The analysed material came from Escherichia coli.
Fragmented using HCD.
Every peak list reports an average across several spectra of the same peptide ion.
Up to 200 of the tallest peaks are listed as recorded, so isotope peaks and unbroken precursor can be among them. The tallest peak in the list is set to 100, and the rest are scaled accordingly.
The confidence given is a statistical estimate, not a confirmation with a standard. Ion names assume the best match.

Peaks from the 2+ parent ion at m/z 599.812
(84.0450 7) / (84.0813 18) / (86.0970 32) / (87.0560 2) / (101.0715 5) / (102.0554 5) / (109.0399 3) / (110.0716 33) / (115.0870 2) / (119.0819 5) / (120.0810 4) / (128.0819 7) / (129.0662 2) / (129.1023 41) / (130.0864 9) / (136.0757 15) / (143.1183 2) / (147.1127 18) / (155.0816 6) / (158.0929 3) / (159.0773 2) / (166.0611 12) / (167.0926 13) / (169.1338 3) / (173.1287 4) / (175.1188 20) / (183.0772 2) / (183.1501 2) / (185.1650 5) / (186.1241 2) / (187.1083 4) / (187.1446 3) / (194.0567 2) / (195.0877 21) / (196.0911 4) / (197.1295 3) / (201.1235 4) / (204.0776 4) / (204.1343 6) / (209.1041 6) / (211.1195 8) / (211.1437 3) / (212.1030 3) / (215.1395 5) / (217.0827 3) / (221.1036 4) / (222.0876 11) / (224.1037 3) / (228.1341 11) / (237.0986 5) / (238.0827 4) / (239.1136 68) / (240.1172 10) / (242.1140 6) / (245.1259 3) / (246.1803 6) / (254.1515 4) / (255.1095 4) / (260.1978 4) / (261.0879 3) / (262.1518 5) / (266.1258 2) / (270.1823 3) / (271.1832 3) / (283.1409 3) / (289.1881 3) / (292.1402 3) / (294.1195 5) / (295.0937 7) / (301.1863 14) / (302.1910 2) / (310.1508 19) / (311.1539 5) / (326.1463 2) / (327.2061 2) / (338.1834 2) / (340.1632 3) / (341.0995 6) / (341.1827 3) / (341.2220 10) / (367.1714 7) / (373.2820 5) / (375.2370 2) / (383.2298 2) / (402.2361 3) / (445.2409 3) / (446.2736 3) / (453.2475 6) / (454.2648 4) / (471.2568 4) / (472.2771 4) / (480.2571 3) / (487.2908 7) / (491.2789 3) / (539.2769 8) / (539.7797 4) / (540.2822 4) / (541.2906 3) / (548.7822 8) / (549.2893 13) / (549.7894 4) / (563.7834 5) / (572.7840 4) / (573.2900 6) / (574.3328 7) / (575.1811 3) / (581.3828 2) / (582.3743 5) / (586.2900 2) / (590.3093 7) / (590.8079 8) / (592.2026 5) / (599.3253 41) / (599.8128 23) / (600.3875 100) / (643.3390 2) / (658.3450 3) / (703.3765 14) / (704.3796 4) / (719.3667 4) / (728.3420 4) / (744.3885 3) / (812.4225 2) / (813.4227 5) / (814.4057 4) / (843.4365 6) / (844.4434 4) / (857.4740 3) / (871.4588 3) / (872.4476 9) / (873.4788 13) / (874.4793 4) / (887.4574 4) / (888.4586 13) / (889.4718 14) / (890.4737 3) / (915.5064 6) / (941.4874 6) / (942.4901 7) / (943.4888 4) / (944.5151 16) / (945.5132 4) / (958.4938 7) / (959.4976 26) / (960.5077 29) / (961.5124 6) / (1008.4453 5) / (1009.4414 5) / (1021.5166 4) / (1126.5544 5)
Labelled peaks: 175.1188: y1 +R; 262.1518: y2 +S; 375.2370: y3 +I; 446.2736: y4 +A; 574.3328: y5 +Q; 703.3765: y6 +E; 889.4718: y8 +GI[Oxidation]; 445.2409: y8²⁺; 960.5077: y9 +A; 549.2893: y10²⁺ +H; 239.1136: b2 +TH; 310.1508: b3 +A; 367.1714: b4 +G; 158.0929: y1-NH3; 245.1259: y2-NH3; 871.4588: y8-H2O; 872.4476: y8-NH3; 942.4901: y9-H2O; 221.1036: b2-H2O; 292.1402: b3-H2O; 211.1195: a2; 590.8079: prec-H2O²⁺; 599.8128: prec²⁺; 266.1258: HAG internal; 84.0450: immonium E-H2O; 86.0970: immonium L/I; 101.0715: immonium Q; 102.0554: immonium E; 110.0716: immonium H; 240.1172: b2+i; 311.1539: b3+i; 549.7894: y10²⁺+i; 704.3796: y6+i; 890.4737: y8+i; 943.4888: y9-H2O+i; 961.5124: y9+i
Best hit: THAGI[Oxidation]EQAISR
Certainty: confident
Modified residues: oxidation on I5
Elemental formula: C49H83N17O18
Calculated monoisotopic mass: 1197.6102 Da
Source protein: Isocitrate lyase (aceA, P0A9G6)
Species: Escherichia coli